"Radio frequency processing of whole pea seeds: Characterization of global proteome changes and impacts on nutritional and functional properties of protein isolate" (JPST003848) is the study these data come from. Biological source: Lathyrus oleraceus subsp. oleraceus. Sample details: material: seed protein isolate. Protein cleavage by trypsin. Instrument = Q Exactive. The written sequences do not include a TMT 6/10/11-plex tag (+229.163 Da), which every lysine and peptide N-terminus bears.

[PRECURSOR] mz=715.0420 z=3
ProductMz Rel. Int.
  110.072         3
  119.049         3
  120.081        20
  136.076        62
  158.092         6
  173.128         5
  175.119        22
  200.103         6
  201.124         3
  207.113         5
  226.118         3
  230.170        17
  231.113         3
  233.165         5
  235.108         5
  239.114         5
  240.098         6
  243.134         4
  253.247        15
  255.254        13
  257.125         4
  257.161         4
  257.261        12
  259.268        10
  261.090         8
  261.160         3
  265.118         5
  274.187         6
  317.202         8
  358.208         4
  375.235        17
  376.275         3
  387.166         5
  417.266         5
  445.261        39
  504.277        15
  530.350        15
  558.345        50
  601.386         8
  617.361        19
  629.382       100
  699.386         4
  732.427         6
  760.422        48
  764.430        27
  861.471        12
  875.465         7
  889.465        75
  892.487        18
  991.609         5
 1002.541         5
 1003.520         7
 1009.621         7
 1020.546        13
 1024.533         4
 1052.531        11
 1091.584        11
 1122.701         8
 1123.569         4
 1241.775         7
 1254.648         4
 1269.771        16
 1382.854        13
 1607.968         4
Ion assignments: 629.382 -> b4, 889.465 -> b6, 136.076 -> Imm-Y, 558.345 -> b3, 760.422 -> b5, 445.261 -> b2, 764.430 -> y6, 175.119 -> y1, 120.081 -> Imm-F, 617.361 -> y5, 892.487 -> y7, 375.235 -> y3, 230.170 -> whole tag, 504.277 -> y4, 530.350 -> a3, 1020.546 -> y8, 861.471 -> a6, 1091.584 -> y9, 1052.531 -> b7, 261.090 -> ME internal, 317.202 -> b1, 601.386 -> a4, 1003.520 -> y8-NH3, 875.465 -> y7-NH3, 200.103 -> AQ internal, 274.187 -> y2, 732.427 -> a5, 158.092 -> y1-NH3, 233.165 -> FL-CO internal, 173.128 -> TV-CO internal, 417.266 -> a2, 207.113 -> YA-CO internal, 235.108 -> YA internal, 1002.541 -> y8-H2O, 243.134 -> LE internal, 1254.648 -> y10, 358.208 -> y3-NH3, 257.125 -> QQ internal, 1024.533 -> a7, 1123.569 -> b8, 257.161 -> y2-NH3, 201.124 -> TV internal, 261.160 -> FL internal
Top candidate: SQLAMEYAQQFLETVR 0.99
Mods: only the fixed ones
Chemical formula: C92[13C]4H152N23[15N]O29S
Calculated monoisotopic mass: 2142.0982 Da
Explained intensity: 82%
Bond coverage: 15 of 15
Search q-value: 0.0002
Precursor neutral mass: 2142.104 Da
Order not fixed by the main ion series: none